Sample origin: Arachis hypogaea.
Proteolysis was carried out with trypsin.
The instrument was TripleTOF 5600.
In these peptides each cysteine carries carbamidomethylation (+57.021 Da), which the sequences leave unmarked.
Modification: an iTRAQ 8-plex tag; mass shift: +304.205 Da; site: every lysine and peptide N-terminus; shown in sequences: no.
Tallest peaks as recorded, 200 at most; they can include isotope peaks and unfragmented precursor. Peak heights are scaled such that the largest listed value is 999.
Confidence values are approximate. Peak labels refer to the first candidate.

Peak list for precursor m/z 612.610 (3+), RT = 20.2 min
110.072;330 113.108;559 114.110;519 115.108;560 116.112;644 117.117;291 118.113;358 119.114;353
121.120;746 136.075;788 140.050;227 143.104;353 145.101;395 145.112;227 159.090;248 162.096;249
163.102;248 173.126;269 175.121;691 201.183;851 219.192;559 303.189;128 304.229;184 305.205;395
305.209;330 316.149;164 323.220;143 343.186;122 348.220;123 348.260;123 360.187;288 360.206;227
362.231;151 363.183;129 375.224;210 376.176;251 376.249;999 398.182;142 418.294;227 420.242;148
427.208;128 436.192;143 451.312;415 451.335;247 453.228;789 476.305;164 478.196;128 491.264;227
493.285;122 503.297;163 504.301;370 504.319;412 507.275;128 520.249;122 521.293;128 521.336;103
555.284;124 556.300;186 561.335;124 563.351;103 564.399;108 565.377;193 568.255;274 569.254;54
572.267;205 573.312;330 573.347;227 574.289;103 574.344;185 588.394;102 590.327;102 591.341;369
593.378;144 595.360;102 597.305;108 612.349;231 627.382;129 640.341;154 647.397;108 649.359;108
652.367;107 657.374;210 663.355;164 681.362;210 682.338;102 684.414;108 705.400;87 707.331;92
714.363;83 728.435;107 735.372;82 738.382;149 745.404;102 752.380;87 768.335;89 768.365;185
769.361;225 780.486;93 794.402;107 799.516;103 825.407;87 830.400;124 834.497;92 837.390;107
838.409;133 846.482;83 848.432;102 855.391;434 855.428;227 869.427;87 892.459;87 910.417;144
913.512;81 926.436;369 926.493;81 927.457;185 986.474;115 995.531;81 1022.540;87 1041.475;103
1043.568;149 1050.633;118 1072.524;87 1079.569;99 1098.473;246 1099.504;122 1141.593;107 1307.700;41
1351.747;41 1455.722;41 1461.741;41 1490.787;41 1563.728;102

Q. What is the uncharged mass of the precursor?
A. The expression (m/z − 1.00728) × 3 evaluates to 1834.808 Da.

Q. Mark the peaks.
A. {"376.249": "b1", "453.228": "y3", "121.120": "reporter", "175.121": "y1", "116.112": "reporter", "115.108": "reporter", "113.108": "reporter", "114.110": "reporter", "855.391": "y7", "504.301": "b2", "591.341": "b3", "926.436": "y8", "118.113": "reporter", "119.114": "reporter", "305.209": "intact tag", "117.117": "reporter", "568.255": "y4", "376.176": "y6-NH3++", "1098.473": "y10", "573.347": "b3-H2O", "681.362": "y5", "768.365": "y6", "316.149": "internal SLD", "476.305": "a2", "738.382": "b4", "910.417": "b6", "436.192": "y3-NH3", "838.409": "y7-NH3", "348.260": "a1", "837.390": "y7-H2O", "1041.475": "y9", "563.351": "a3", "569.254": "y4 M+1"}

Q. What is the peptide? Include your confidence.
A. AQSM(ox)GDASSLDFMR - very strong

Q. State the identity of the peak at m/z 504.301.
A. The peak at m/z 504.301 belongs to b2, i.e. the first 2 residues (AQ), charge 1+.

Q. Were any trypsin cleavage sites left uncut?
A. There are none.

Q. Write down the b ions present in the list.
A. b1, b2, b3, b4 and b6.